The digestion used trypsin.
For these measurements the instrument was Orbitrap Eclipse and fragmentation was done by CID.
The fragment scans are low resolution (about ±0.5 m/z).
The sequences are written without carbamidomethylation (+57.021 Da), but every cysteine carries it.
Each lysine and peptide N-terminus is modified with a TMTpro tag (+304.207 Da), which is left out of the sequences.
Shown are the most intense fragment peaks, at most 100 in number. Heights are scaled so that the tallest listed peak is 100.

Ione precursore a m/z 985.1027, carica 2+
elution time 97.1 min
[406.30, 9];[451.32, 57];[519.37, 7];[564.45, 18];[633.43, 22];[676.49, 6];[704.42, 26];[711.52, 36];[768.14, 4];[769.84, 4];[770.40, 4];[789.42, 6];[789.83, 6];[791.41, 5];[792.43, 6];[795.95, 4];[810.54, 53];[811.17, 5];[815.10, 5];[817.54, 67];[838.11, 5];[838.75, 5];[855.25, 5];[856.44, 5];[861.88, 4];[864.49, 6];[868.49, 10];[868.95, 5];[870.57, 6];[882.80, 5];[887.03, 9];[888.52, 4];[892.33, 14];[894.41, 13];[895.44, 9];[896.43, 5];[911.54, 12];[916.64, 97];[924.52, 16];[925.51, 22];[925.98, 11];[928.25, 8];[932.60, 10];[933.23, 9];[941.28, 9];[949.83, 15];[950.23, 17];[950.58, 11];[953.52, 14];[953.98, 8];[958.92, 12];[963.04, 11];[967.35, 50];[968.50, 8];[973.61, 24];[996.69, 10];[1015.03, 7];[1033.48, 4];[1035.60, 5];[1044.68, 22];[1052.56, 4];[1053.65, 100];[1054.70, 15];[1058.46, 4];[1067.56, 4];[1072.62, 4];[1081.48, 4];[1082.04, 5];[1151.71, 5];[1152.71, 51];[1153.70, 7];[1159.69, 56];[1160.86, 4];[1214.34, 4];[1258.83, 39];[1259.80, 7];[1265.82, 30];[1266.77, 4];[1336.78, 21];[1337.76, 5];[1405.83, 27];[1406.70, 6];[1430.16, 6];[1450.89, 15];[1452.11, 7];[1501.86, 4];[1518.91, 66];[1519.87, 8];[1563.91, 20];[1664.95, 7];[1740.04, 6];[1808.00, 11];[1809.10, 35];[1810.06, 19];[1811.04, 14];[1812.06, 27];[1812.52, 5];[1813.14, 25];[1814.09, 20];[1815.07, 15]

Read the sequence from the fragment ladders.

For the precursor at m/z 985.1027 in charge state 2+, the neutral mass is 1968.191 Da.

y ions: C-terminus first, starting mass water plus a proton (19.018):
y1 451.32: +432.30 = K(+304.21)
y2 564.45: +113.13 = L/I
y3 711.52: +147.07 = F
y4 810.54: +99.02 = V
y5 925.51: +114.97 = D
y6 996.69: +71.18 = A
y7 1053.65: +56.96 = G
y8 1152.71: +99.06 = V
y9 1265.82: +113.11 = L/I
y10 1336.78: +70.96 = A
y11 1450.89: +114.11 = N
y12 1563.91: +113.02 = L/I
What is left from the last y ion to MH+: 405.29 = T with the terminal +304.21

The b series goes from the N-terminus, and its starting value is a proton (1.007):
b1 406.30: +405.29 = T with the terminal +304.21
b2 519.37: +113.07 = L/I
b3 633.43: +114.06 = N
b4 704.42: +70.99 = A
b5 817.54: +113.12 = L/I
b6 916.64: +99.10 = V
b7 973.61: +56.97 = G
b8 1044.68: +71.07 = A
b9 1159.69: +115.01 = D
b10 1258.83: +99.14 = V
b11 1405.83: +147.00 = F
b12 1518.91: +113.08 = L/I
Delta mass, final b ion to full peptide (MH+ minus water): 432.28 = K(+304.21)

Record: peptide TLNALVGADVFIK, matched; mass 1968.190 Da, calculated. The steps do not tell L from I, so the letters chosen there are not shown by the ladders.

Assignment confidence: 99%
Identified fragments:
| m/z | ion |
|---|---|
| 406.30 | b1 |
| 451.32 | y1 |
| 519.37 | b2 |
| 564.45 | y2 |
| 633.43 | b3 |
| 676.49 | a4 |
| 704.42 | b4 |
| 711.52 | y3 |
| 810.54 | y4 |
| 817.54 | b5 |
| 916.64 | b6 |
| 925.51 | y5 |
| 973.61 | b7 |
| 996.69 | y6 |
| 1035.60 | y7-H2O |
| 1044.68 | b8 |
| 1053.65 | y7 |
| 1054.70 | y7 13C |
| 1152.71 | y8 |
| 1153.70 | y8 13C |
| 1159.69 | b9 |
| 1160.86 | b9 13C |
| 1258.83 | b10 |
| 1259.80 | b10 13C |
| 1265.82 | y9 |
| 1266.77 | y9 13C |
| 1336.78 | y10 |
| 1337.76 | y10 13C |
| 1405.83 | b11 |
| 1406.70 | b11 13C |
| 1450.89 | y11 |
| 1501.86 | b12-NH3 |
| 1518.91 | b12 |
| 1519.87 | b12 13C |
| 1563.91 | y12 |